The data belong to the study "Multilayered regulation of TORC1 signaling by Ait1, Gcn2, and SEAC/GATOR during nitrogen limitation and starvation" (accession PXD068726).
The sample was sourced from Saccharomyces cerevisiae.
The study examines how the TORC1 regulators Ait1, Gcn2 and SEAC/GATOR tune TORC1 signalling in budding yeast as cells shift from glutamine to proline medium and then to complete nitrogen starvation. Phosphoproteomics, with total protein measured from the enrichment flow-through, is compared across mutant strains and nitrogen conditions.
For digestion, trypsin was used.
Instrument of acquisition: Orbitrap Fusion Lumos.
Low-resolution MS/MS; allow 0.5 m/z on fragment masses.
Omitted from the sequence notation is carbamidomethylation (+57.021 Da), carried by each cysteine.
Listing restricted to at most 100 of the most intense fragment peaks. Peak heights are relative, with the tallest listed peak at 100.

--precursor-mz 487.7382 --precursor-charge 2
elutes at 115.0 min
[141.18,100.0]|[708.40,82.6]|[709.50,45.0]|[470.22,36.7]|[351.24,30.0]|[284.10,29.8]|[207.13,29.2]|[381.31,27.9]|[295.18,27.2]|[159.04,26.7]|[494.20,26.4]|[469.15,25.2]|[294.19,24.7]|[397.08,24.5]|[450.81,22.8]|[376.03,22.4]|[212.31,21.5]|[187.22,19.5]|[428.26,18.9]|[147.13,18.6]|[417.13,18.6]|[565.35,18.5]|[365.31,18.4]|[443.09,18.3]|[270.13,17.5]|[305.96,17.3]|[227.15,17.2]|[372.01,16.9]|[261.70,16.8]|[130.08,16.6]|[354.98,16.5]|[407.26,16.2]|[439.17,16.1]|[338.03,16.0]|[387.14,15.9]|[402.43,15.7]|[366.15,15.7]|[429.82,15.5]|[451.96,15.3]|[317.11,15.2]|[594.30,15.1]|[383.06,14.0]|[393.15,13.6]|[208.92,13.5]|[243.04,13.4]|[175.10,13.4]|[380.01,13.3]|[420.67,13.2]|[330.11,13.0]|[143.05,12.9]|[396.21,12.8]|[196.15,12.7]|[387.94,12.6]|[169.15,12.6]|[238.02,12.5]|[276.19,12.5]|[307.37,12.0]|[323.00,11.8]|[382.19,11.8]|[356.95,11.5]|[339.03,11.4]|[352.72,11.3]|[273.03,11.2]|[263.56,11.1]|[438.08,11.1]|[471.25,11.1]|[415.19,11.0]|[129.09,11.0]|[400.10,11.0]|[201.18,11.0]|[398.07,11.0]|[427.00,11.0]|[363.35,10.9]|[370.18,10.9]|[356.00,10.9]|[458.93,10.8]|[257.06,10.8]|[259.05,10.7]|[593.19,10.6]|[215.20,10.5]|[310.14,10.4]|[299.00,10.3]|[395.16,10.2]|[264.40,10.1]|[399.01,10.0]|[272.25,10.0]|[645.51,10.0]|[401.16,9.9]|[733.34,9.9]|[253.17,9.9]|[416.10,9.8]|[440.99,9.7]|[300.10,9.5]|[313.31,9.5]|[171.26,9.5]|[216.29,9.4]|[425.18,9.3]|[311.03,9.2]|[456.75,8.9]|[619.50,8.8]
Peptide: S(+79.97)VDVLSFK, confident
Modifications: phosphorylation on S1 | Formula: C41H68N9O16P | Share of listed intensity explained: 18% | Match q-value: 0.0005 | Observed mass: 973.462 Da
Explained peaks:
* 129.09 = y1-18
* 147.13 = y1
* 169.15 = b2-98
* 276.19 = y2-18
* 284.10 = b3-98
* 294.19 = y2
* 381.31 = y3
* 494.20 = y4
* 594.30 = b5
* 708.40 = y6
* 709.50 = y6 iso1